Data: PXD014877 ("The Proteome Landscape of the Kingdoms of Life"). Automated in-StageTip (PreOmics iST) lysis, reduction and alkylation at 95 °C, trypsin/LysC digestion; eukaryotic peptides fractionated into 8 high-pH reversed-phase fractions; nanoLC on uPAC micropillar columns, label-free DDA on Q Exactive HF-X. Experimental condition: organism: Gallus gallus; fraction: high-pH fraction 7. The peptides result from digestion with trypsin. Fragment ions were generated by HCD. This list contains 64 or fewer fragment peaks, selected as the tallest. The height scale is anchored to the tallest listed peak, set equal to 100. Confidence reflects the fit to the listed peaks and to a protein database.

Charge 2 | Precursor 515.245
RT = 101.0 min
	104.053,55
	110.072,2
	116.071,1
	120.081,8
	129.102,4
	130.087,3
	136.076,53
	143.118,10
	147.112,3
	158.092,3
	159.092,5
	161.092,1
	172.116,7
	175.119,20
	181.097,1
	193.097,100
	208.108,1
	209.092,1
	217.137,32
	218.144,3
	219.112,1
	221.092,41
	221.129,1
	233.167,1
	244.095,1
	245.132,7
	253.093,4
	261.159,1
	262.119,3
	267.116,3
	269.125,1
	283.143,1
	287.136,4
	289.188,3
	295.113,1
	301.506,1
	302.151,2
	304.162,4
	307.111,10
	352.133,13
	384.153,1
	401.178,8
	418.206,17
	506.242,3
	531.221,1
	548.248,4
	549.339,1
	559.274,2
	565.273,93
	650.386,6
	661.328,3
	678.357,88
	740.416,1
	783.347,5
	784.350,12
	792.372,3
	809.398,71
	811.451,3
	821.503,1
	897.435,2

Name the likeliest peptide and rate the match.
- GYMLFNER: 99%

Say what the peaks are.
175.12 y1, 304.16 y2, 418.21 y3, 565.27 y4, 283.14 y4 2+, 678.36 y5, 809.40 y6, 221.09 b2, 352.13 b3, 158.09 y1-NH3, 287.14 y2-NH3, 401.18 y3-NH3, 548.25 y4-NH3, 661.33 y5-NH3, 792.37 y6-NH3, 193.10 a2, 506.24 precursor-H2O 2+, 217.14 internal-ML-CO, 233.17 internal-LF-CO, 244.10 internal-NE, 245.13 internal-ML, 261.16 internal-LF, 262.12 internal-FN, 267.12 internal-YM-CO, 295.11 internal-YM, 104.05 immonium M, 120.08 immonium F, 136.08 immonium Y

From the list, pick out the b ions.
b2 and b3.

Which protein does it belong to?
Histone-arginine methyltransferase CARM1 (carm1, Q6DC04, Danio rerio), residues 234 to 241; the same sequence is also encoded elsewhere (other genes: 18).

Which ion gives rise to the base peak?
What appears at m/z 193.097 is a2, namely the first 2 residues (GY), charge 1+, minus CO.

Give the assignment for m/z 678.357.
The m/z 678.357 peak is y5, meaning the last 5 residues (LFNER), charge 1+.